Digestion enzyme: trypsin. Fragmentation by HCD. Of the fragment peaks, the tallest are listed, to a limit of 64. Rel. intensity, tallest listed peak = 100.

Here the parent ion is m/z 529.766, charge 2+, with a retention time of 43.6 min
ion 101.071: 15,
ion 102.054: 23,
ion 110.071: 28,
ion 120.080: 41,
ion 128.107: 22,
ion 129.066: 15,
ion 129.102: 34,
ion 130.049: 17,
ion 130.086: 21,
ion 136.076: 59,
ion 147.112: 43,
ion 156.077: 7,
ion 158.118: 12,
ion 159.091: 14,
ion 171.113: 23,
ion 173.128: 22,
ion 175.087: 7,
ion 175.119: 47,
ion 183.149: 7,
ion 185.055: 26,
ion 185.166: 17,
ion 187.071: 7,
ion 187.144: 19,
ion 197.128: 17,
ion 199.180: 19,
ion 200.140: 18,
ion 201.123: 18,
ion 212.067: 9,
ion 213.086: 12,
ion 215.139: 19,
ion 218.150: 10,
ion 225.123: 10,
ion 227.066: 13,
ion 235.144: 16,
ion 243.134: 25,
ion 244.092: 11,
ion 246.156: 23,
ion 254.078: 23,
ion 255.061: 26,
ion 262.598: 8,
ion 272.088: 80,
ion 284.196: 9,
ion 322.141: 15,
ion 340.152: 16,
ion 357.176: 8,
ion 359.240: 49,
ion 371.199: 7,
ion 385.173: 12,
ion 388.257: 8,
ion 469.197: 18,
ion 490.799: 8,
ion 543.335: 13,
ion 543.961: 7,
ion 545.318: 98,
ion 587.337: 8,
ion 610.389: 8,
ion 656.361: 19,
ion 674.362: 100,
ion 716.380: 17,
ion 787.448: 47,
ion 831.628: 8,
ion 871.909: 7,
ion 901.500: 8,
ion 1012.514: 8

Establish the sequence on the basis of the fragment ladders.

The precursor at m/z 529.766, charge 2+, has a neutral mass of 1057.517 Da.

y series | from C-terminus | start H2O + H+ (19.018):
y1 175.119: +156.101 = R
y2 246.156: +71.037 = A
y3 359.240: +113.084 = L/I
y4 545.318: +186.078 = W
y5 674.362: +129.044 = E
y6 787.448: +113.086 = L/I
Spacing between the final y ion and MH+: 271.08 = an unread stretch

With a proton (1.007) as the starting point, the b ladder from the N-terminus reads:
b ion 272.088: +271.081 = an unread stretch
b ion 385.173: +113.085 = L/I

Combined: [271.081]LEWLAR. These steps give only the mass of each gap. Leu and Ile weigh the same, so both are written L.

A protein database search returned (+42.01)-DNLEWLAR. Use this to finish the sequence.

(+42.01)-DN weighs 271.080, for the gap of 271.081.
Whole peptide: calculated 1057.519 Da, measured 1057.517.

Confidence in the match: confident
What each peak is: 102.054 [immonium E], 130.049 [a1], 159.091 [immonium W], 175.119 [y1], 215.139 [internal-LE-CO], 225.123 [internal-LE-H2O], 243.134 [internal-LE], 244.092 [a2], 246.156 [y2], 254.078 [b2-H2O], 255.061 [b2-NH3], 272.088 [b2], 357.176 [a3], 359.240 [y3], 385.173 [b3], 545.318 [y4], 674.362 [y5], 787.448 [y6]